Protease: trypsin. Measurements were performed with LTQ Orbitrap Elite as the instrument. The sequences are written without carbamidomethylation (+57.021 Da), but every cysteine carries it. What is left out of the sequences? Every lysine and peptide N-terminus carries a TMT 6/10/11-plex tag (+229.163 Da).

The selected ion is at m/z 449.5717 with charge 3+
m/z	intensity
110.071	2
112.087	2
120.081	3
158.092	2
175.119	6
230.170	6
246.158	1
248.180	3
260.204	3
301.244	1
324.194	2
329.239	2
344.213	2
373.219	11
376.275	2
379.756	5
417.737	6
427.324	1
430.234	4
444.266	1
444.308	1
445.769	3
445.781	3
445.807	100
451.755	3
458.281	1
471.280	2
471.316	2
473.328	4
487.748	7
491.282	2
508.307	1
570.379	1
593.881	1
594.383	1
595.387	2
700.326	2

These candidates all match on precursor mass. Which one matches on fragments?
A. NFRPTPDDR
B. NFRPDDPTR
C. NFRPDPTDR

Answer: B

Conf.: 99%
Identified fragments: 112.087 immonium R-17; 120.081 immonium F; 158.092 y1-17; 175.119 y1; 230.170 whole tag; 324.194 b3^2; 344.213 b1; 373.219 y3; 430.234 b5^2; 487.748 b6^2; 491.282 b2; 700.326 y6